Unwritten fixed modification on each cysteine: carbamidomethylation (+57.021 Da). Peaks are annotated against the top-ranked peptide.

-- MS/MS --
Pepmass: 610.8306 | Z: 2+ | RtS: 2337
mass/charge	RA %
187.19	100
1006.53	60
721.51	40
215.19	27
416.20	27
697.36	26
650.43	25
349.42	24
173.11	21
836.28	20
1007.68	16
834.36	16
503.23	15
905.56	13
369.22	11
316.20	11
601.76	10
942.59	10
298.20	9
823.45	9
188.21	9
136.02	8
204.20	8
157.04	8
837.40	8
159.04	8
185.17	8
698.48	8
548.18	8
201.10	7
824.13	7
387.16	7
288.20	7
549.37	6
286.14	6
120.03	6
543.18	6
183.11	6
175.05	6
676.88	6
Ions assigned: [(204.20, "y2 +GK"), (416.20, "y4 +PD"), (503.23, "y5 +S"), (650.43, "y6 +F"), (721.51, "y7 +A"), (834.36, "y8 +L"), (905.56, "y9 +A"), (1006.53, "y10 +T"), (215.19, "b2 +TI"), (316.20, "b3 +T"), (387.16, "b4 +A"), (298.20, "b3-H2O"), (369.22, "b4-H2O"), (187.19, "a2"), (288.20, "a3"), (601.76, "precursor-H2O 2+"), (120.03, "F immonium"), (1007.68, "y10 isotope")]
Interpretation: TITALAFSPDGK
Assignment confidence: high, 99%
Mods: none; Chemical formula: C55H89N13O18; Monoisotopic mass: 1219.6449 Da; Error: +1.5 ppm; Intensity explained: 65%; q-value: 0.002; Protein's organism: Homo sapiens; Neutral mass: 1219.647 Da; Residues whose order the peaks leave open: T1-I2, P9-D10, G11-K12

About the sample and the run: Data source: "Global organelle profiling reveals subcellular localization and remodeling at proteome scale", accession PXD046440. The study's record names Homo sapiens and Human coronavirus OC43. Sample details: strain: HEK293; material: cells. Enzyme: trypsin. Which instrument and fragmentation? Orbitrap Fusion Lumos and HCD. The fragment scans are low resolution (about ±0.5 m/z).